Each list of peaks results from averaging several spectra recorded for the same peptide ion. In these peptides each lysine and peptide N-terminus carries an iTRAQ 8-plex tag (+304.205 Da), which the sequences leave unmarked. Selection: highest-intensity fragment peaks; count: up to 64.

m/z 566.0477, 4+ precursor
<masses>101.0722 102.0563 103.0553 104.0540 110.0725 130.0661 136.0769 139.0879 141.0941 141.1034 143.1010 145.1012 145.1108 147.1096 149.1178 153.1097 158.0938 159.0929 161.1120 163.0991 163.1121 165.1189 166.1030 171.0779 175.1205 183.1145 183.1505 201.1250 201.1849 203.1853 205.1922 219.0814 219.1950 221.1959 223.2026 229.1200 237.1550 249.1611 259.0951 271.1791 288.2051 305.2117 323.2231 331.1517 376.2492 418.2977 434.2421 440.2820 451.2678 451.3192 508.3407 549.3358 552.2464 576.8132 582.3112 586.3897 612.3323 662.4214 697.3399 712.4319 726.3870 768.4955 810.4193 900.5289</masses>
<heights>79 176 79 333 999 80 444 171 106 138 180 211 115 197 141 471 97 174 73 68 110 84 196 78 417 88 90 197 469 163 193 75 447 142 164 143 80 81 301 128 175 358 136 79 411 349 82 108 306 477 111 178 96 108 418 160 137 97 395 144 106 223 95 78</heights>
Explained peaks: 175.1205 is y1, 288.2051 is y2, 451.2678 is y3, 582.3112 is y4, 697.3399 is y5, 810.4193 is y6, 549.3358 is b2, 662.4214 is b3, 900.5289 is b5, 576.8132 is b7^2, 612.3323 is b8^2, 726.3870 is b10^2, 158.0938 is y1-NH3, 271.1791 is y2-NH3, 434.2421 is y3-NH3, 104.0540 is M immonium, 110.0725 is H immonium, 136.0769 is Y immonium, 305.2117 is cleaved tag
Peptide call: PFITHHN(deam)ALDLDMYLR
Probability correct: 99%
Modified residues: deamidation on N7 | Theoretical neutral mass: 2260.1617 Da | Intensity explained: 39% | Residues the ladder does not order: P1-F2, T4-H5, H6-N7, L9-D10

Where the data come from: The sample was taken from Escherichia coli. MS2 fragmentation method: HCD.